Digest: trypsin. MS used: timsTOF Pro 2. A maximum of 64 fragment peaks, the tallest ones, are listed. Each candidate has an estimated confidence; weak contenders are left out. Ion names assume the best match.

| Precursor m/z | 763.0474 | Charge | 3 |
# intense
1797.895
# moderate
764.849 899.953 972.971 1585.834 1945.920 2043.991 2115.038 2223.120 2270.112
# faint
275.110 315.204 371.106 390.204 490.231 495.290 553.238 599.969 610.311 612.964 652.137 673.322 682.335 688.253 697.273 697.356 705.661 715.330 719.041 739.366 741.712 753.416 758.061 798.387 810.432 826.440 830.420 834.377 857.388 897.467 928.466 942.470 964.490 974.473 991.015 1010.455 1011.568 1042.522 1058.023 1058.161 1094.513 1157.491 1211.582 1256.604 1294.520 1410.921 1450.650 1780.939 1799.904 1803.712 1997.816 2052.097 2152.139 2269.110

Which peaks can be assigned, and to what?
495.290 [y4] | 610.311 [y5] | 697.356 [y6] | 810.432 [y7] | 897.467 [y8] | 1585.834 [y14] | 1797.895 [y16] | 972.971 [y17 2+] | 2043.991 [y18] | 2115.038 [y19] | 1058.023 [y19 2+] | 739.366 [y20 3+] | 490.231 [b5] | 315.204 [y3-NH3] | 741.712 [precursor-CH4SO 3+]

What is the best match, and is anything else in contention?
ATAVM[Oxidation]PDGQFKDISLSDYKGK (confidence 0.99)